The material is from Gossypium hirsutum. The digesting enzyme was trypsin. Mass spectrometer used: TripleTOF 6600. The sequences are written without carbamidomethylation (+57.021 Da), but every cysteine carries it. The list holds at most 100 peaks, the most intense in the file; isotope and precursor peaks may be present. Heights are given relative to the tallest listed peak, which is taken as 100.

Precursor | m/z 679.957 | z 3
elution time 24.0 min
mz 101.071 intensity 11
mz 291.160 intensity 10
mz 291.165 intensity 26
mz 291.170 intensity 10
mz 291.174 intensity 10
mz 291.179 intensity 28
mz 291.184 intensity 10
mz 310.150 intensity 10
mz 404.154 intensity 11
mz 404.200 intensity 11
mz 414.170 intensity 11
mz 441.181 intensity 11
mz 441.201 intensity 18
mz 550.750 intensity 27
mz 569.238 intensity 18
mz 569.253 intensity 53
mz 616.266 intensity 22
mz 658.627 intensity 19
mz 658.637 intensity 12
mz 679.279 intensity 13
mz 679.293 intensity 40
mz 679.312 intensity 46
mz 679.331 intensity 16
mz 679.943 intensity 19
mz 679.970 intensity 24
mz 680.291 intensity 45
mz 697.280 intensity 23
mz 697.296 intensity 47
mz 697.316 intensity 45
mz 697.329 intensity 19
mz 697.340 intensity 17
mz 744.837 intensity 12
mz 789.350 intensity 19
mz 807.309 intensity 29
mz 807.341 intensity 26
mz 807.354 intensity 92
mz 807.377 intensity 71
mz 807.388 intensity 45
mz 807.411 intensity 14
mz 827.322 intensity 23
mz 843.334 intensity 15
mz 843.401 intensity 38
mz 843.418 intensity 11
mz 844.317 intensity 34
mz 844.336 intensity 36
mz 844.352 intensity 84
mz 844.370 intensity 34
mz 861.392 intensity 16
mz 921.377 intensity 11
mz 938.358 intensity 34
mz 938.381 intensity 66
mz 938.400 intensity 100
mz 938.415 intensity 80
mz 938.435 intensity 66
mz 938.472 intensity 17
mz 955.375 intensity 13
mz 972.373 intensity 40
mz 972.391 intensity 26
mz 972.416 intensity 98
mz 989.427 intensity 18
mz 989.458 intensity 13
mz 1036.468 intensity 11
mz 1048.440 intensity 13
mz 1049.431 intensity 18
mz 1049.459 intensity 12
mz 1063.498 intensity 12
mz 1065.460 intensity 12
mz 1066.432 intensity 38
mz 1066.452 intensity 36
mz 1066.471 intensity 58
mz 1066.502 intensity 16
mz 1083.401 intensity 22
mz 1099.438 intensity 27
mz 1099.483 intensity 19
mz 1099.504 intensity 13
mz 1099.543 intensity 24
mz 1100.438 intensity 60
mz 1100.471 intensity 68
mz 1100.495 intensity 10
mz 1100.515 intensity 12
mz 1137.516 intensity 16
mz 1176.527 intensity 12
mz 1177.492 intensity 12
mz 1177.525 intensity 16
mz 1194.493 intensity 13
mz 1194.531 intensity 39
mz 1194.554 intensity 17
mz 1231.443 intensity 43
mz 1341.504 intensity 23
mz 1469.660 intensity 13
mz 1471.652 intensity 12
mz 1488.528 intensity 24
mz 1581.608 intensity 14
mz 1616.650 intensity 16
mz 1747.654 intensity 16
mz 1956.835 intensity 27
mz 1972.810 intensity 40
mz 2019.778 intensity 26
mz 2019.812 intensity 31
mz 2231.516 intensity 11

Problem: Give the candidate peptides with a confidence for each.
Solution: HATMQQM(ox)QQMQEQMGSK (almost certain, 99%)

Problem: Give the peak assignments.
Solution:
  291.17 y(3)
  807.38 y(7)
  938.40 y(8)
  1066.47 y(9)
  1194.53 y(10)
  310.15 b(3)
  441.20 b(4)
  569.25 b(5)
  697.32 b(6)
  844.35 b(7)
  972.39 b(8)
  1100.47 b(9)
  616.27 b(10)²⁺
  1616.65 b(13)
  404.20 y(4)-H2O
  789.35 y(7)-H2O
  921.38 y(8)-NH3
  1048.44 y(9)-H2O
  1049.43 y(9)-NH3
  1176.53 y(10)-H2O
  1177.49 y(10)-NH3
  827.32 b(7)-NH3
  414.17 b(7)-NH3²⁺
  955.38 b(8)-NH3
  1036.47 b(9)-CH4SO
  658.63 parent-CH4SO³⁺
  101.07 immonium Q
  1177.53 y(10)-H2O iso1